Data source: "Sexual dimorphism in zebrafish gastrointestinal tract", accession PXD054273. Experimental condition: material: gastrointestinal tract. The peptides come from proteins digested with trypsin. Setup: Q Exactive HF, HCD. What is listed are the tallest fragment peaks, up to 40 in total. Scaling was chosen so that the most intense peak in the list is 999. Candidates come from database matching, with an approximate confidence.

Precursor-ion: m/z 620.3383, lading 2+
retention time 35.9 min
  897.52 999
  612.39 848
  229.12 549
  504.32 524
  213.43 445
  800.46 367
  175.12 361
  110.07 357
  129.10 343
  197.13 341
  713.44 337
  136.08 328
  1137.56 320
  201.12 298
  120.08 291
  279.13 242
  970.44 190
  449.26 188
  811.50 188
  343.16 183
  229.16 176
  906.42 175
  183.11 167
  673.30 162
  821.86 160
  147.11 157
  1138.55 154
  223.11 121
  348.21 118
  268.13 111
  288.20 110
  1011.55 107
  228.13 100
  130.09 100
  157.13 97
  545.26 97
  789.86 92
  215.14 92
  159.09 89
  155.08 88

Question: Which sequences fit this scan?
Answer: {"LDNPSTPLNIR": 0.99}

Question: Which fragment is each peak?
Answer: {"175.12": "y1", "201.12": "a2", "228.13": "internal LN", "229.12": "b2", "288.20": "y2", "343.16": "b3", "348.21": "y6-18^2+", "449.26": "y8^2+", "612.39": "y5", "713.44": "y6", "800.46": "y7", "897.52": "y8", "1011.55": "y9"}

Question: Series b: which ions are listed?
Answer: b2 and b3.